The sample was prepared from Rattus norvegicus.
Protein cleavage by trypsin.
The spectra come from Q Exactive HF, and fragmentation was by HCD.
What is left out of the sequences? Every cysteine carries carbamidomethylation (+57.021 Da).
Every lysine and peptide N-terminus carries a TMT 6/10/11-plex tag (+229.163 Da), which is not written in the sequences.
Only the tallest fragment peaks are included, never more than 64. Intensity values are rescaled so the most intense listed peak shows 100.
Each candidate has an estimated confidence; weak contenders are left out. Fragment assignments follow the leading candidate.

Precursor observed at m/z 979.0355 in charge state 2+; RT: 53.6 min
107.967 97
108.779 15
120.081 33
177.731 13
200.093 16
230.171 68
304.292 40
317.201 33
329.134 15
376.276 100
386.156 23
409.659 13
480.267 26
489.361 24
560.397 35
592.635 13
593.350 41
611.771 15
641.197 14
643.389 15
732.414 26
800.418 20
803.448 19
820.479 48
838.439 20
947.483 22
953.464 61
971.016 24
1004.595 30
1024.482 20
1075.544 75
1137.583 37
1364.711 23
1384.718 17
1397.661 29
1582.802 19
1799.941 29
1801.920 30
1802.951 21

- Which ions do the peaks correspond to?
  - intact tag, 230.17
- b1, 317.20
- y1, 376.28
- b2, 480.27
- y2, 489.36
- y3, 560.40
- b3, 593.35
- y5-17, 803.45
- y5, 820.48
- b5, 838.44
- b6, 953.46
- y7, 1004.60
- b8, 1137.58
- y10, 1364.71
- b10, 1397.66

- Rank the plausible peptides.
    SYLNMDAIMEAIK - 99%